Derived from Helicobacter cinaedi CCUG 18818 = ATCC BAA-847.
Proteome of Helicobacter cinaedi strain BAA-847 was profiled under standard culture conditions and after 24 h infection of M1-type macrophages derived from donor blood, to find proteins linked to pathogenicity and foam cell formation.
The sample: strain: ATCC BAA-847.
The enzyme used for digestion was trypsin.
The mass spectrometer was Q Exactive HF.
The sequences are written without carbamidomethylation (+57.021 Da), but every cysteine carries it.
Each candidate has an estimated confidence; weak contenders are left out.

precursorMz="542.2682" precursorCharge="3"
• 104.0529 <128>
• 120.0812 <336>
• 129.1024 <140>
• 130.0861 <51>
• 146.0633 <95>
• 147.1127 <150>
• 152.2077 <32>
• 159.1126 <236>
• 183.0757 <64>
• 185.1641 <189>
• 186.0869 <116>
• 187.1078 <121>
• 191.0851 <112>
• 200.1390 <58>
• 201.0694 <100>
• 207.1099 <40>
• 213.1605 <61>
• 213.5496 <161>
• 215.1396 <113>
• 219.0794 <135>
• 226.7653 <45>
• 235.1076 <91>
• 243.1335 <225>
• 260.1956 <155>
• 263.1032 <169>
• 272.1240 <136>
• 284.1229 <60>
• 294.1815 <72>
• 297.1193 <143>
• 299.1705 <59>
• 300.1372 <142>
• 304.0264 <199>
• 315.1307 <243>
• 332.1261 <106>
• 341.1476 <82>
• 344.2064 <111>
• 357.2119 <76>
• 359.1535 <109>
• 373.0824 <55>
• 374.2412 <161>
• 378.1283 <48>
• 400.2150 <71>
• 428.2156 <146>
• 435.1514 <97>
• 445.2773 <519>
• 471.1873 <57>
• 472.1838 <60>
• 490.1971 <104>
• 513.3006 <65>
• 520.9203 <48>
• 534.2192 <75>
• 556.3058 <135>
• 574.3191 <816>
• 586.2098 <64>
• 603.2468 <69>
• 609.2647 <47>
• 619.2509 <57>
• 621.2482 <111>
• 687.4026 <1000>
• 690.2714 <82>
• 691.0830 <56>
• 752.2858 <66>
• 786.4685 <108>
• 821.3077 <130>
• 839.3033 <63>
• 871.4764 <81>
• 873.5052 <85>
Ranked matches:
1) MSVGDFDSVIEANLK (0.99)
Modifications: none
Calculated monoisotopic mass: 1623.7814 Da
Precursor error: +0.8 ppm
Share of listed intensity explained: 79%
Cleavages seen: 10 of 14
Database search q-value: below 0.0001
Protein: 3-oxoacyl-[acyl-carrier-protein] reductase (fabG, A0AAI8MLH5)
Order taken from the database: M1-S2, V3-D5, F6-D7
Assigned peaks: {"y1": 147.1127, "y2": 260.1956, "y3": 374.2412, "y4": 445.2773, "y5": 574.3191, "y6": 687.4026, "y6^2+": 344.2064, "y7": 786.4685, "y8": 873.5052, "b2": 219.0794, "b5": 490.1971, "b7": 752.2858, "y1-H2O": 129.1024, "y1-NH3": 130.0861, "y3-NH3": 357.2119, "y5-H2O": 556.3058, "b2-H2O": 201.0694, "b3-H2O": 300.1372, "b5-H2O": 472.1838, "b6-H2O": 619.2509, "b8-H2O": 821.3077, "a2": 191.0851, "int(SV-CO)": 159.1126, "int(VI-CO)": 185.1641, "int(AN)": 186.0869, "int(SV)": 187.1078, "int(VI)": 213.1605, "int(IE-CO)": 215.1396, "int(DF-CO)": 235.1076, "int(IE)": 243.1335, "int(DF)": 263.1032, "int(VGD)": 272.1240, "int(EAN-H2O)": 297.1193, "int(ANL)": 299.1705, "int(EAN)": 315.1307, "int(SVGD)": 359.1535, "int(DFD)": 378.1283, "int(IEAN)": 428.2156, "int(GDFD)": 435.1514, "imm M": 104.0529, "imm F": 120.0812}